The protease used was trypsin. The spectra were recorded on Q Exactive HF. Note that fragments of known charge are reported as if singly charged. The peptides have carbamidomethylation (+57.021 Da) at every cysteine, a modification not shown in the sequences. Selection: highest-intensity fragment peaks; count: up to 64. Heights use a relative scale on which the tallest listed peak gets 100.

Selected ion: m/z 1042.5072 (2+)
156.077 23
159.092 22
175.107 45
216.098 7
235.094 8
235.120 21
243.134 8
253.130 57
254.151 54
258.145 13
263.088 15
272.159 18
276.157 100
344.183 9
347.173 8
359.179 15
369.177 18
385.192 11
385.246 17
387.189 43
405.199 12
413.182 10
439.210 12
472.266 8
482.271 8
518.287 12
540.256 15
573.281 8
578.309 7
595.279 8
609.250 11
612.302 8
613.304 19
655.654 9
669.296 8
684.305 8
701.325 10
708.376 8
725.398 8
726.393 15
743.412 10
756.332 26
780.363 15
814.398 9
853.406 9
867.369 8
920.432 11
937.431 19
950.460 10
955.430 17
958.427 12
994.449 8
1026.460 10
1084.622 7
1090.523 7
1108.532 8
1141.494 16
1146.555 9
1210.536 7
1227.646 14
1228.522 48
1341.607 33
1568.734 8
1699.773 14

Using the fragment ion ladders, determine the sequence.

Precursor record: m/z 1042.5072 | charge 2+ | neutral mass 2083.000 Da.

y-ion ladder, read starting at the C-terminus, from H2O plus a proton (19.018):
y1 156.077: +137.059 = H
y2 253.130: +97.053 = P
y3 439.210: +186.080 = W
y4 540.256: +101.046 = T
y5 669.296: +129.040 = E
y6 756.332: +87.036 = S
y8 955.430: +199.098 = a gap consistent with A + Q
y9 1026.460: +71.030 = A
y10 1141.494: +115.034 = D
y11 1228.522: +87.028 = S
y12 1341.607: +113.085 = L/I
y14 1568.734: +227.127 = a gap consistent with A + R, or L/I + N, or Q + V
y15 1699.773: +131.039 = M
Going from the last y ion to the whole peptide (MH+): 384.23 = a gap that this step does not resolve

b ladder from the N-terminus, baseline proton = 1.007:
b? 272.159: +271.152 = a gap that this step does not resolve
b? 385.246: +113.087 = L/I
b? 743.412: +358.166 = a gap that this step does not resolve

From these steps alone: [gap 271.152]LM[gap 227.127]LSDA[gap 199.098]SETWPH. Leu and Ile weigh the same, so both are written L.

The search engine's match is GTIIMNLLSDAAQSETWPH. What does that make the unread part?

GTI accounts for the 271.152 gap (calc. 271.153).
NL accounts for the 227.127 gap (calc. 227.127).
AQ accounts for the 199.098 gap (calc. 199.096).
Whole peptide: calculated 2083.004 Da, measured 2083.000.

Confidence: 99%
Explained peaks: y(1) 156.077, y(2) 253.130, y(3) 439.210, y(4) 540.256, y(5) 669.296, y(6) 756.332, y(8) 955.430, y(9) 1026.460, y(10) 1141.494, y(11) 1228.522, y(12) 1341.607, y(14) 1568.734, y(15) 1699.773, b(3) 272.159, b(4) 385.246, b(7) 743.412, y(2)-H2O 235.120, y(7)-NH3 867.369, b(3)-H2O 254.151, b(6)-NH3 613.304, b(7)-H2O 725.398, b(7)-NH3 726.393, int(QS) 216.098, int(LSDA) 387.189, immonium W 159.092